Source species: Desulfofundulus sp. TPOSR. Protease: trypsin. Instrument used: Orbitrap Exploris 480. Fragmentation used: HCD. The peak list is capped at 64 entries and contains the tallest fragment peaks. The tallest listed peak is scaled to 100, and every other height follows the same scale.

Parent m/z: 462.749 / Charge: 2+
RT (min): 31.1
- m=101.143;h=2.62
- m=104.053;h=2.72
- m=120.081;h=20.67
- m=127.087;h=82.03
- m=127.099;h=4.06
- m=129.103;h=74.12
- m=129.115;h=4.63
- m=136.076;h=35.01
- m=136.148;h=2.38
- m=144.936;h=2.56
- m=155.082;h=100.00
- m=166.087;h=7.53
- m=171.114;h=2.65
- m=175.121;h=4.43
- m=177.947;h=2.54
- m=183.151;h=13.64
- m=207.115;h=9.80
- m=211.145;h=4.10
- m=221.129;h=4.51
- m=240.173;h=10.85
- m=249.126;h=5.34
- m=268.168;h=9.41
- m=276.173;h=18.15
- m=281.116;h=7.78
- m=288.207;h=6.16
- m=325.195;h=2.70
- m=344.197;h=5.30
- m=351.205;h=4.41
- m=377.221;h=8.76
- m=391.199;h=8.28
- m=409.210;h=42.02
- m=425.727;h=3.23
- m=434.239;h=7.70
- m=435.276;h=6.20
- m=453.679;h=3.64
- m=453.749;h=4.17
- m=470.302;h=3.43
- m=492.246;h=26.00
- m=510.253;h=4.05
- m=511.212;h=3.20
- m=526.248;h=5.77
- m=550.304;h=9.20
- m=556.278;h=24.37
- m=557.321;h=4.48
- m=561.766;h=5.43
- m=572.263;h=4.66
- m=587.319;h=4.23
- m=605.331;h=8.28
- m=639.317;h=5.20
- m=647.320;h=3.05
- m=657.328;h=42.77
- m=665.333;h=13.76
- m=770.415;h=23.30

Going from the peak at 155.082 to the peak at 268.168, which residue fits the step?
gap=113.086; residue=leucine or isoleucine (L/I); residue mass=113.084

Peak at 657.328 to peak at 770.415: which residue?
The match is leucine or isoleucine (L/I): gap 113.087, residue mass 113.084.

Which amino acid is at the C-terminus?
F (phenylalanine).

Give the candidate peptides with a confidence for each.
GPITFKDF - 99%

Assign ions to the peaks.
m/z 166.087: y1
m/z 281.116: y2
m/z 409.210: y3
m/z 556.278: y4
m/z 657.328: y5
m/z 770.415: y6
m/z 434.239: y7²⁺
m/z 155.082: b2
m/z 268.168: b3
m/z 391.199: y3-H2O
m/z 639.317: y5-H2O
m/z 425.727: y7-NH3²⁺
m/z 351.205: b4-H2O
m/z 127.087: a2
m/z 240.173: a3
m/z 453.749: prec-H2O²⁺
m/z 183.151: internal PI-CO
m/z 211.145: internal PI
m/z 221.129: internal TF-CO
m/z 249.126: internal TF
m/z 276.173: internal FK
m/z 377.221: internal TFK
m/z 492.246: internal TFKD
m/z 120.081: immonium F

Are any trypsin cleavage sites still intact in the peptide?
Missed sites: 1, after K6.